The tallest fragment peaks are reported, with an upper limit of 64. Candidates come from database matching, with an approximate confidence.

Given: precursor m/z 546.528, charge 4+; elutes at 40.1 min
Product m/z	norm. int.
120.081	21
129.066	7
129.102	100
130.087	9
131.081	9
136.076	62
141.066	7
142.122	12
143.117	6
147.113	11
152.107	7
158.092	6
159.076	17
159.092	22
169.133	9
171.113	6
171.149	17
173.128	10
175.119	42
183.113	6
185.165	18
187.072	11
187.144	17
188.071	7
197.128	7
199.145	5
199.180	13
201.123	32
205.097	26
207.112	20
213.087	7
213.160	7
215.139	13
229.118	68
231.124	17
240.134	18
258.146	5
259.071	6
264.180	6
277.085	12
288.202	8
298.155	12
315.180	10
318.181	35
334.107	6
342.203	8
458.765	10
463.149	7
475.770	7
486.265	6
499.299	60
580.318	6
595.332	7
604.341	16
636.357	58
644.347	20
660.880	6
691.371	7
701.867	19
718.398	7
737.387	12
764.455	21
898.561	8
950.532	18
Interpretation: LTGEM[Oxidation]EADIGTVWKHPNLR (99%)
Mods: oxidation on M5
Molecular formula: C95H151N27O30S
Share of listed intensity explained: 33%
Bonds covered: 10 of 18
Cleavage: one end was not made by the enzyme
Order not shown by the fragments: L1-T2, G3-A7, G10-V12, P16-N17
Ion assignments: y1-NH3 (158.092), Imm-W (159.092), y1 (175.119), a2 (187.144), b2-H2O (197.128), b2 (215.139), int(GTV-H2O) (240.134), int(GTV) (258.146), y2 (288.202), int(GEM[Oxidation]) (334.107), int(GEM[Oxidation]E) (463.149), y7²⁺ (475.770), y4 (499.299), y10-H2O²⁺ (595.332), y10²⁺ (604.341), y5 (636.357), y11²⁺ (660.880), y12²⁺ (718.398), y6 (764.455), y7 (950.532)

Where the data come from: Proteins were digested with trypsin. These are HCD spectra acquired on Q Exactive.